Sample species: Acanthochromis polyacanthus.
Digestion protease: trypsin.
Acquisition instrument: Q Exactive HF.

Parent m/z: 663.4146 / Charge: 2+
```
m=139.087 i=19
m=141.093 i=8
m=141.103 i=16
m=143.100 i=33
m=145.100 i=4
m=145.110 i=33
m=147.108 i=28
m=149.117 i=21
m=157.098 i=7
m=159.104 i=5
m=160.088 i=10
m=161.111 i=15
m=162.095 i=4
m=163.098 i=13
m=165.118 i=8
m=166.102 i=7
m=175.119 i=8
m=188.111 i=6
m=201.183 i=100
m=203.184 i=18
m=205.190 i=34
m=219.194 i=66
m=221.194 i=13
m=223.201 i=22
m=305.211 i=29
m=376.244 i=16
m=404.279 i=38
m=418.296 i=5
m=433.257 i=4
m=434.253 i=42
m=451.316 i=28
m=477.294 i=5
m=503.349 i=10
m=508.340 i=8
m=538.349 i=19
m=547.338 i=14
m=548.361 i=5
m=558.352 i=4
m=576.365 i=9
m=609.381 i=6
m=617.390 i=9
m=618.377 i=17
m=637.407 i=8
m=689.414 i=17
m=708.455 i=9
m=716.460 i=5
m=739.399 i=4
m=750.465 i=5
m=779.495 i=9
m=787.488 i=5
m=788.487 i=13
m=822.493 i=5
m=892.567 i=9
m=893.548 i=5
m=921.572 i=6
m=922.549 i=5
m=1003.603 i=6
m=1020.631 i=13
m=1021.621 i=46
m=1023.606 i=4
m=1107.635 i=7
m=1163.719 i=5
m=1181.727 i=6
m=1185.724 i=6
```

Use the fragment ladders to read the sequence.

The uncharged mass of the precursor at m/z 663.4146 (2+) is 1324.815 Da.

Take water plus a proton (19.018) as the start and read the y series from the C-terminus:
y1 451.316: +432.298 = K(+304.21)
y2 538.349: +87.033 = S
y3 637.407: +99.058 = V
y4 708.455: +71.048 = A
y5 779.495: +71.040 = A
y6 892.567: +113.072 = L/I
From the last y ion to the intact peptide (MH+): 433.25 = E with the terminal +304.21

b series, read from the N-terminus, starting from a proton (1.007):
b1 434.253: +433.246 = E with the terminal +304.21
b2 547.338: +113.085 = L/I
b3 618.377: +71.039 = A
b4 689.414: +71.037 = A
b5 788.487: +99.073 = V
What is left from the last b ion to MH+ less water: 519.32 = maybe K(+304.21) + S; order not shown

Match = (itraq8)-EIAAVSK(itraq8), mass (calc.) = 1324.818 Da. The masses do not tell L from I, so that choice is not read from the ladders.

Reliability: very strong
Peak identities: whole tag 305.211, b1 434.253, y1 451.316, y2 538.349, b2 547.338, b3 618.377, y3 637.407, b4 689.414, y4 708.455, y5 779.495, b5 788.487, y6 892.567